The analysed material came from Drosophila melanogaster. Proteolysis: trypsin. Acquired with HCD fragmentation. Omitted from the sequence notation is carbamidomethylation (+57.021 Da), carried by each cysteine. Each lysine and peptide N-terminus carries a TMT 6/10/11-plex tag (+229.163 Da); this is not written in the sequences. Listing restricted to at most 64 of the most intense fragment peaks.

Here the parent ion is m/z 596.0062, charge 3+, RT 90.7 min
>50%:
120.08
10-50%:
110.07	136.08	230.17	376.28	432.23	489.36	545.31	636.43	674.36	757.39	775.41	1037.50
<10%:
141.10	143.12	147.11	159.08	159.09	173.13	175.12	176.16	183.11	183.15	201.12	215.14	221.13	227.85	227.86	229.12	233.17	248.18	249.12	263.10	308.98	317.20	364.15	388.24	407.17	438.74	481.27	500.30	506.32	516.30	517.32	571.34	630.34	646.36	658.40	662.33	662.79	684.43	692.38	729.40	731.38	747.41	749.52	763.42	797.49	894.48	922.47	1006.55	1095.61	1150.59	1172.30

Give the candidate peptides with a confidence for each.
SDLETFDLFLK, very high, 99%

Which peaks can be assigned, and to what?
376.28 → y1
489.36 → y2
636.43 → y3
749.52 → y4
317.20 → b1
432.23 → b2
545.31 → b3
674.36 → b4
775.41 → b5
922.47 → b6
1037.50 → b7
1150.59 → b8
757.39 → b5-H2O
517.32 → a3
646.36 → a4
747.41 → a5
894.48 → a6
201.12 → int DL-CO
221.13 → int TF-CO
229.12 → int DL
249.12 → int TF
263.10 → int FD
364.15 → int TFD
120.08 → Imm-F
230.17 → cleaved tag

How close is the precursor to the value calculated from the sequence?
Taking 596.0061 as the calculated m/z, the error equals +0.1 ppm.

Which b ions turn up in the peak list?
b1, b2, b3, b4, b5, b6, b7 and b8.

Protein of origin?
Transcription termination factor 3, mitochondrial (mTerf3, Q9VPD5), residues 342 to 352.

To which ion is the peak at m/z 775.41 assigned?
m/z 775.41, ion b5, the first 5 residues (SDLET), charge 1+.